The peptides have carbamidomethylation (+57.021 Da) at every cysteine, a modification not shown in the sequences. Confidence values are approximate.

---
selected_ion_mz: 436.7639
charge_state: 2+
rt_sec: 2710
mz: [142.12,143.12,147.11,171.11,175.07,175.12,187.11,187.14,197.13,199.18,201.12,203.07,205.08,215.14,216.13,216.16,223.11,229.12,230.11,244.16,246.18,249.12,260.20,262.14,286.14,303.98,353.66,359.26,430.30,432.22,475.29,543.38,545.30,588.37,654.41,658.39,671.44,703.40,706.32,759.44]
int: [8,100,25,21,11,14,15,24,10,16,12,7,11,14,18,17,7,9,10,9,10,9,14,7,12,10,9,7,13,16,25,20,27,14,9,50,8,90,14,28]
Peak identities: 175.12 = y1; 432.22 = y3; 545.30 = y4; 658.39 = y5; 759.44 = y6; 215.14 = b2; 197.13 = b2-H2O; 187.14 = a2
Best match: LTLIQER
Confidence in the match: near certain, 99%
PTMs: none
Intensity explained: 24%
Protein match: Glutathione S-transferase (GSTA5, A5PJE0)
Organism: Bos taurus

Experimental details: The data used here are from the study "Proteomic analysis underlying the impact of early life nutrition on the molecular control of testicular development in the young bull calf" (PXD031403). The biological material was derived from Bos taurus. For digestion, trypsin was used. The fragmentation method was HCD, and the measurements were made on Q Exactive.